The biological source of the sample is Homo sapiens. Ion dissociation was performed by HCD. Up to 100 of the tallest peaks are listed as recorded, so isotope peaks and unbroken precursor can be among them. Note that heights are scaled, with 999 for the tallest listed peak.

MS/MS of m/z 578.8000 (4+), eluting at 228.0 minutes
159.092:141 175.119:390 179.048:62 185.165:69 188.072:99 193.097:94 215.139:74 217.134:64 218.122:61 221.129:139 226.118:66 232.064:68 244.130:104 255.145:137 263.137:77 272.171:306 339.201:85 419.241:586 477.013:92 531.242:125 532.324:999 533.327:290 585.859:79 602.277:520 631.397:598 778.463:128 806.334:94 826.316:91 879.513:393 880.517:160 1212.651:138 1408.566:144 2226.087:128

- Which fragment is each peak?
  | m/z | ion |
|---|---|
| 175.12 | y1 +R |
| 272.17 | y2 +P |
| 419.24 | y3 +F |
| 532.32 | y4 +L |
| 631.40 | y5 +V |
| 778.46 | y6 +F |
| 879.51 | y7 +T |
| 244.13 | b2 +KD |
| 531.24 | b5 +TDA |
| 602.28 | b6 +A |
| 255.15 | y2-NH3 |
| 226.12 | b2-H2O |
| 215.14 | internal IT |
| 533.33 | y4 isotope |
| 880.52 | y7 isotope |

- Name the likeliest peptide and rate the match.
  KDTDAAVGDNIGYITFVLFPR - high

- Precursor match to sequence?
  Error -6.0 ppm vs. calculated m/z 578.8035.

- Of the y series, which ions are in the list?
  y1, y2, y3, y4, y5, y6 and y7.

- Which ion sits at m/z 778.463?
  m/z 778.463 = y6; the last 6 residues (FVLFPR), charge 1+.